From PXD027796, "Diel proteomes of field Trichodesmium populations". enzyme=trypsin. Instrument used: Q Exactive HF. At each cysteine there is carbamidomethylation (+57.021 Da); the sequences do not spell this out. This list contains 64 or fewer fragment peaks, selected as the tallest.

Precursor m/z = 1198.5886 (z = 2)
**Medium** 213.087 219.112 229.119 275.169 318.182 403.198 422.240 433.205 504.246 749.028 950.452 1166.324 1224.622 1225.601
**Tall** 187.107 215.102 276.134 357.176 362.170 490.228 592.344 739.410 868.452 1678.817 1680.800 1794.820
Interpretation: DVFAGIDPDLEEQVEFGLFQK (prob. 99%)
Elemental formula: C110H162N24O36
Calculated monoisotopic mass: 2395.1584 Da
Mass error: +1.8 ppm
Bonds covered: 11 of 20
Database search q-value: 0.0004
Explained peaks: {"a2": 187.11, "internal DP": 213.09, "b2": 215.10, "internal FA": 219.11, "internal ID": 229.12, "y2": 275.17, "internal FQ": 276.13, "internal VFA": 318.18, "internal EQV": 357.18, "b3": 362.17, "y3": 422.24, "b4": 433.21, "b5": 490.23, "internal QVEF": 504.25, "y5": 592.34, "y6": 739.41, "y7": 868.45, "y10": 1224.62, "y14": 1678.82}